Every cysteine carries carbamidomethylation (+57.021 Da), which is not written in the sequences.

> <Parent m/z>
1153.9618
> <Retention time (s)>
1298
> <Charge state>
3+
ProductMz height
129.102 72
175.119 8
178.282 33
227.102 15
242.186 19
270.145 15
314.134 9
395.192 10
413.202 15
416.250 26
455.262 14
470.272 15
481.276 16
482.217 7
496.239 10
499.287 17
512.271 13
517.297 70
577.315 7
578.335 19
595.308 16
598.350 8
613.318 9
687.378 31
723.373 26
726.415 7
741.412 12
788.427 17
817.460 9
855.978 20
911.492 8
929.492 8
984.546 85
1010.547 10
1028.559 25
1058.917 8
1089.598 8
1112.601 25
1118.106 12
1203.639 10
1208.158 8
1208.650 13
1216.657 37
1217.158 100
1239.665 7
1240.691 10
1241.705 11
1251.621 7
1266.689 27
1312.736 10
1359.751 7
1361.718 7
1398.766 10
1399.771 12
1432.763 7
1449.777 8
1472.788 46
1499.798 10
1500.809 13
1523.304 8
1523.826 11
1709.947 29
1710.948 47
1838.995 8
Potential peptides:
1. SSIKTPESVVPTGPELQPLTSAKQPVTPNLTSR (strong, 90%)
PTMs: none
Chemical formula: C151H255N41O51
Matched intensity: 55%
Backbone bonds with an ion: 12 of 32
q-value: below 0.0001
Protein: Mediator of DNA damage checkpoint protein 1 (Mdc1, Q5PSV9)
Position in protein: 1208-1240
Precursor neutral mass: 3458.864 Da
Order not shown by the fragments: S1-K4, P6-V9, P11-Q17, P18-T20, S21-A22, P25-V26, P28-S32
Identified fragments: 175.119 (y1), 270.145 (b3-H2O), 314.134 (int(PES)), 413.202 (int(PESV)), 416.250 (b4), 499.287 (b5-H2O), 512.271 (int(PESVV)), 517.297 (b5), 595.308 (int(PTGPEL)), 598.350 (int(PLTSAK)), 687.378 (y6), 741.412 (y14-H2O++), 788.427 (y7), 929.492 (b9), 984.546 (y9), 1010.547 (b10-H2O), 1028.559 (b10), 1112.601 (y10), 1208.650 (b12-H2O), 1216.657 (y23++), 1217.158 (y23++ isotope), 1240.691 (y11), 1398.766 (y13), 1399.771 (y13 isotope), 1709.947 (y16), 1710.948 (y16 isotope)

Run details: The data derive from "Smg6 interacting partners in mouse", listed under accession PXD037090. The sample was sourced from Mus musculus. The sample: material: chromatoid body from testis; genotype: control (Smg6 floxed, Ngn3-Cre negative); extract: DDX4 immunoprecipitation (chromatoid body isolation). Enzyme: trypsin. Acquisition: HCD on LTQ Orbitrap Elite.